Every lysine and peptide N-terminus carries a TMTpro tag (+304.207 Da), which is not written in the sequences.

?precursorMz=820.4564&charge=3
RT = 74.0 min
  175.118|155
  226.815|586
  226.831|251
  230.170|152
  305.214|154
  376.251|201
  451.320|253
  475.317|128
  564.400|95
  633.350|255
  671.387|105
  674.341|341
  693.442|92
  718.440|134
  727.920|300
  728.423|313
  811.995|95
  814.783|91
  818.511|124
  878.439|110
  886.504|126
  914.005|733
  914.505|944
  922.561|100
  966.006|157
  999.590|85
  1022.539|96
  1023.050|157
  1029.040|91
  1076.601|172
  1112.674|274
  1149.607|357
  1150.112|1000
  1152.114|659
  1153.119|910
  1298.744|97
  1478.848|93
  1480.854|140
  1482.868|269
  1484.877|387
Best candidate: VNDGISDRADLLSAQALVAAR
ID confidence: 90%
Could also be: n/a
PTMs: only the fixed ones | Elemental formula: C98[13C]7H180N30[15N]2O35 | Share of listed intensity explained: 37% | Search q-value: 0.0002 | Protein's organism: Bdellovibrio bacteriovorus
Fragment annotation:
  175.118|155 y1
  226.815|586 unassigned
  226.831|251 unassigned
  230.170|152 unassigned
  305.214|154 tag ion
  376.251|201 unassigned
  451.320|253 unassigned
  475.317|128 unassigned
  564.400|95 unassigned
  633.350|255 b3
  671.387|105 unassigned
  674.341|341 b10(2+)
  693.442|92 unassigned
  718.440|134 unassigned
  727.920|300 y14(2+)
  728.423|313 y14(2+) 13C
  811.995|95 unassigned
  814.783|91 precursor-NH3(3+)
  818.511|124 unassigned
  878.439|110 unassigned
  886.504|126 y9
  914.005|733 y18(2+)
  914.505|944 y18(2+) 13C
  922.561|100 unassigned
  966.006|157 b16(2+)
  999.590|85 y10
  1022.539|96 unassigned
  1023.050|157 unassigned
  1029.040|91 unassigned
  1076.601|172 unassigned
  1112.674|274 y11
  1149.607|357 unassigned
  1150.112|1000 unassigned
  1152.114|659 unassigned
  1153.119|910 unassigned
  1298.744|97 y13
  1478.848|93 unassigned
  1480.854|140 unassigned
  1482.868|269 unassigned
  1484.877|387 unassigned

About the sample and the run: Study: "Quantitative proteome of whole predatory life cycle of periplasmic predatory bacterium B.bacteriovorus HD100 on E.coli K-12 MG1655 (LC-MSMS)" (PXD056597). This one is from Bdellovibrio bacteriovorus HD100. Experimental condition: strain: HD100 and K-12 MG1655; material: cell pellet; genotype: wild type; medium: Ca/HEPES buffer. The sample was digested using trypsin. These spectra were measured on Orbitrap Fusion Lumos.